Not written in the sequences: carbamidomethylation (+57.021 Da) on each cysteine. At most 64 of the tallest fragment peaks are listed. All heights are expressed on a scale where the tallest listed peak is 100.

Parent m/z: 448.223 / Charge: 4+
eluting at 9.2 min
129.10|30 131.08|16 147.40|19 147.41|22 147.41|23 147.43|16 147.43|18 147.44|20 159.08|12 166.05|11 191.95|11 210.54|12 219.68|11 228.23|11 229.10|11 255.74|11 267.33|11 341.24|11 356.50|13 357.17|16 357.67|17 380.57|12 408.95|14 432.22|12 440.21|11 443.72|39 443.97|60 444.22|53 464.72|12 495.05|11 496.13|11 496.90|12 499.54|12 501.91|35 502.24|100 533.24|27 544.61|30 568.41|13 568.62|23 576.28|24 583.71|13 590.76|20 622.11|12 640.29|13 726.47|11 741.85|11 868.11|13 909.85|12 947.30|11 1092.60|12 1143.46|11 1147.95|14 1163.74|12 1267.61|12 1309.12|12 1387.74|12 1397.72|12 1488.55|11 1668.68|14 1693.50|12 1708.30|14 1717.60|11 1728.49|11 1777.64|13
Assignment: SAKPQVNHSQHGESQR, 0.90
Mods: none
Cleavages seen: 6 of 15
Observed mass: 1788.863 Da
Order not fixed by the main ion series: S1-A2, P4-N7, S9-Q10, G12-R16
Interpreted peaks: [(131.08, "a2+"), (159.08, "b2+"), (357.17, "y6++"), (443.72, "precursor-H2O++++"), (443.97, "precursor-NH3++++"), (444.22, "precursor-NH3++++ 13C"), (464.72, "y8++"), (501.91, "y13+++"), (533.24, "y9++"), (544.61, "y14+++"), (576.28, "y5+")]

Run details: Recorded for this sample: run type: standard. Fragmentation used: HCD. The sample consists of synthetic peptides.